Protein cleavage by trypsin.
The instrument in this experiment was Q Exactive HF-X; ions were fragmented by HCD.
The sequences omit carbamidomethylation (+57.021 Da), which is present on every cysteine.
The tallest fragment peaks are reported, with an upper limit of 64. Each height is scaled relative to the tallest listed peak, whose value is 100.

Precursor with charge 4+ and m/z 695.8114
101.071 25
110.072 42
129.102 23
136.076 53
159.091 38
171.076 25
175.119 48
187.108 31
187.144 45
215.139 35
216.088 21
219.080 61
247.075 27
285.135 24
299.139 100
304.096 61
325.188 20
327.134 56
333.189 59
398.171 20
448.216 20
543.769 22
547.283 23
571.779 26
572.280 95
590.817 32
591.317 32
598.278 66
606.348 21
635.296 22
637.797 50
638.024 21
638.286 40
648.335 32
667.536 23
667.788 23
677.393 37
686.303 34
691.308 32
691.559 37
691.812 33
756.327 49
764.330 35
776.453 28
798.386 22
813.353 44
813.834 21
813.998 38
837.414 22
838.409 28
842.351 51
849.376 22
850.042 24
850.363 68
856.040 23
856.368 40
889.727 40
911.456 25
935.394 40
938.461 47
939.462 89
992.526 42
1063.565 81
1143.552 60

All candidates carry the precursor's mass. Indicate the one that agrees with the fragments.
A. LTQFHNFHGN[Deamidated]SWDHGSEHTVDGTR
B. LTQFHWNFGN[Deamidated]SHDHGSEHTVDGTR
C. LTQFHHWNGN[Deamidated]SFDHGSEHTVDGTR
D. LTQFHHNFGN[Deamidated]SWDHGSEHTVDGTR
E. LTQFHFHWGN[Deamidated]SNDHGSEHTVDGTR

Candidate E, LTQFHFHWGN[Deamidated]SNDHGSEHTVDGTR.

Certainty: 95%
Peak annotations:
101.071 immonium Q
110.072 immonium H
159.091 immonium W
175.119 y1
187.144 a2
215.139 b2
325.188 b3-H2O
333.189 y3
448.216 y4
547.283 y5
598.278 y11^2
635.296 b10^2
648.335 y6
667.536 y23^4
667.788 y23^4 isotope
691.308 p-H2O^4
691.559 p-NH3^4
691.812 p-NH3^4 isotope
756.327 y14^2
764.330 y20^3
813.353 y21^3
813.834 y15^2
842.351 y16^2
856.040 y22^3
856.368 y22^3 isotope
889.727 y23^3
911.456 b7
935.394 y17^2